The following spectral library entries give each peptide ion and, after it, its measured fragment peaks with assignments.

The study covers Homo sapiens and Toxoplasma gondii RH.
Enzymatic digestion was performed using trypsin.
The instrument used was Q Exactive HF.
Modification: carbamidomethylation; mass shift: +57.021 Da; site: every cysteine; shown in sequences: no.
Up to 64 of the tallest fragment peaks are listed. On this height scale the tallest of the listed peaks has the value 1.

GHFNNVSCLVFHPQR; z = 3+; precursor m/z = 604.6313
<peaks>
[110.072,0.07] imm H
[120.081,0.07] imm F
[129.102,0.08]
[147.113,0.06]
[159.113,0.13]
[175.119,0.14] y(1)
[195.087,0.12] b(2)
[310.177,0.16]
[383.203,0.08] y(3)-NH3
[400.230,0.38] y(3)
[411.680,0.08]
[425.206,0.08]
[425.680,0.09]
[461.218,0.19]
[463.228,0.10]
[475.212,0.20]
[490.223,0.10]
[495.254,0.07]
[507.214,0.08]
[517.191,0.07]
[527.229,0.20]
[535.208,0.12]
[537.290,0.31] y(4)
[556.248,0.09] b(10)-NH3++
[570.239,0.15] b(5)
[573.232,0.17]
[575.246,0.07]
[587.297,0.19]
[596.793,0.11]
[624.334,0.09]
[634.283,0.11]
[640.311,0.19]
[651.319,0.12]
[653.347,0.10]
[664.250,0.18]
[676.367,0.11]
[684.362,0.91] y(5)
[715.343,0.11]
[721.310,0.18]
[727.341,0.11]
[740.375,0.16]
[763.323,0.58]
[767.339,0.13]
[778.362,0.26]
[783.425,1.00] y(6)
[785.342,0.31]
[796.359,0.54]
[800.441,0.25]
[814.371,0.21]
[821.404,0.19]
[850.356,0.70]
[882.403,0.84]
[897.508,0.22]
[909.436,0.31]
[918.474,0.23]
[922.489,0.23]
[926.435,0.48]
[949.424,0.74]
[967.482,0.26]
[981.526,0.20]
[1000.540,0.39]
[1023.543,0.39]
[1056.539,0.29] y(8)
[1143.566,0.70] y(9)
</peaks>
Certainty: very high